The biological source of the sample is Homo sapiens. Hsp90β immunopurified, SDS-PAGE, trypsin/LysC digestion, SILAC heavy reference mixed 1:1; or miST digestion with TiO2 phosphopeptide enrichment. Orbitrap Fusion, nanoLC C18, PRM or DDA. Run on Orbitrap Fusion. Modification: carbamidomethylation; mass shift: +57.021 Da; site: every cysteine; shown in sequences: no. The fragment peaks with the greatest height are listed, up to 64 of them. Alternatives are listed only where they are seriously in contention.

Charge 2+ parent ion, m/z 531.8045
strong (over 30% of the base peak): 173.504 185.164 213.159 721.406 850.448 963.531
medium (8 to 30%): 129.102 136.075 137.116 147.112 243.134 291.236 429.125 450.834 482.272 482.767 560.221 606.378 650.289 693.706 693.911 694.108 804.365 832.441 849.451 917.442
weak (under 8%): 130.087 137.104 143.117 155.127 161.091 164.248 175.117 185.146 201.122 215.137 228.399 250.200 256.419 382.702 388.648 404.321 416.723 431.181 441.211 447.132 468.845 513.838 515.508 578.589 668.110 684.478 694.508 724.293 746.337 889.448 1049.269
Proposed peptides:
1) VLEDSDLK(+8.01)K(+8.01) (very strong)
PTMs: a heavy SILAC label on K8 and a heavy SILAC label on K9 | Chemical formula: C33[13C]12H79N7[15N]4O17 | Precursor mass error: +0.5 ppm | Bonds covered: 7 of 8 | From protein: Endoplasmic reticulum chaperone BiP (HSPA5, P11021) | Residues: 345-353 | Precursor neutral mass: 1061.594 Da | Residues whose order the peaks leave open: S5-D6
Peak assignments:
y1-H2O	137.116
y1	155.127
a2	185.164
b2	213.159
int. LE-CO	215.137
int. LE	243.134
int. LK(+8.01)	250.200
y2	291.236
y3	404.321
y7-H2O++	416.723
int. DSDL	431.181
int. EDSD	447.132
y8++	482.272
y8++ iso1	482.767
y5	606.378
y6	721.406
y7-H2O	832.441
y7	850.448
y8	963.531